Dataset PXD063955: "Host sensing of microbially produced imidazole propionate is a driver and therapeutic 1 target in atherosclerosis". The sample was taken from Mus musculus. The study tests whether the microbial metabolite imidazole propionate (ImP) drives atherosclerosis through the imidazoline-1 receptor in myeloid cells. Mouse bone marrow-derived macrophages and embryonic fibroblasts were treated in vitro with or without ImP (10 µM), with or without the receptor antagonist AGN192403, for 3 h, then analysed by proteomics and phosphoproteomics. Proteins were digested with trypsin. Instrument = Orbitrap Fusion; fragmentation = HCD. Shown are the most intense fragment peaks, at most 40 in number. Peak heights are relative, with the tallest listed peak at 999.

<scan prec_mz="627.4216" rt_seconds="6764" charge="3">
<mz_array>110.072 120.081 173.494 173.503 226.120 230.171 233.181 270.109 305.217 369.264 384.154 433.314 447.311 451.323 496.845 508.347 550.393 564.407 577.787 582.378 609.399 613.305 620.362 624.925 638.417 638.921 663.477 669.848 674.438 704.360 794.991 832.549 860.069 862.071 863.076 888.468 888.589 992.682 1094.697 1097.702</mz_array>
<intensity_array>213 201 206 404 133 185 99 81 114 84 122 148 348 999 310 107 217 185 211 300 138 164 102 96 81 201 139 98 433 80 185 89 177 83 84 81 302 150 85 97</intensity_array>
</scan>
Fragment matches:
y1+ +K(tmtpro)	451.323
y2+ +V	550.393
y3+ +L	663.477
y5+ +PQ	888.589
b1++ +(tmtpro)-K(tmtpro)	369.264
b3++ +GV	447.311
b4+ +V	992.682
b4++	496.845
b6++ +PQ	609.399
y1-H2O+	433.314
cleaved tag	305.217
Interpretation: (tmtpro)-K(tmtpro)GVVPQLVK(tmtpro) (99%)
Modified residues: a TMTpro tag on the N-terminus, a TMTpro tag on K1 and a TMTpro tag on K9
Elemental formula: C69[13C]21H157N15[15N]6O20
Matched intensity: 39%
Organism: Mus musculus
Residues the ladder does not order: G2-V3, P5-Q6